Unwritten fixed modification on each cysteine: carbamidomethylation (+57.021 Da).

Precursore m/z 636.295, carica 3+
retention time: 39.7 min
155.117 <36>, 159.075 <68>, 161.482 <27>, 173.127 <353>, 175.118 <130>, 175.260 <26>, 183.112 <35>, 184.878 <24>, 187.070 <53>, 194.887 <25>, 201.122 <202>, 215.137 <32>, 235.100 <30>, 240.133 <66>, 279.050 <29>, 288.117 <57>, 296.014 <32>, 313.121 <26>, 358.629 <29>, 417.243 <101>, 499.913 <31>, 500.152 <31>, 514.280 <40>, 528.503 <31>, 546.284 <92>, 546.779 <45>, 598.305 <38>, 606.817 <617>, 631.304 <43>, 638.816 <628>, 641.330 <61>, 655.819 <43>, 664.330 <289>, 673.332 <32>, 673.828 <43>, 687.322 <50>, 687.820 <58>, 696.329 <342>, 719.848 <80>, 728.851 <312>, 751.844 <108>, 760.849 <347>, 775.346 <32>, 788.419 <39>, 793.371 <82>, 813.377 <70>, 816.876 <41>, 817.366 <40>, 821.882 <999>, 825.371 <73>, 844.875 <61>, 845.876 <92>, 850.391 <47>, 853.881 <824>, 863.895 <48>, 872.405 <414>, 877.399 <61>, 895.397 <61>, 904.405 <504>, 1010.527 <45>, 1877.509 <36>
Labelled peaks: 175.118 y1 +R, 417.243 y3 +IE, 546.284 y4 +E, 638.816 y10²⁺, 696.329 y11²⁺ +N[+0.9840], 760.849 y12²⁺ +E, 825.371 y13²⁺ +E, 853.881 y14²⁺ +G, 904.405 y15²⁺ +T, 201.122 b2 +VT, 606.817 y10-CH4SO²⁺, 664.330 y11-CH4SO²⁺, 687.322 y11-H2O²⁺, 687.820 y11-NH3²⁺, 728.851 y12-CH4SO²⁺, 751.844 y12-H2O²⁺, 793.371 y13-CH4SO²⁺, 821.882 y14-CH4SO²⁺, 844.875 y14-H2O²⁺, 872.405 y15-CH4SO²⁺, 895.397 y15-H2O²⁺, 183.112 b2-H2O, 240.133 b3-H2O, 173.127 a2, 159.075 int. TG, 187.070 int. GE, 288.117 int. TGE
Likeliest peptide: VTGEEN[+0.9840]GQM[+15.9949]RLEEIER
Assignment confidence: 0.99
Modified residues: deamidation on N6 and oxidation on M9; Matched intensity: 83%; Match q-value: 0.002; Neutral mass: 1905.863 Da; Order not fixed by the main ion series: G7-E12, I14-E15

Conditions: Cleaved with trypsin. Note that the data were acquired on Orbitrap Fusion Lumos with HCD fragmentation.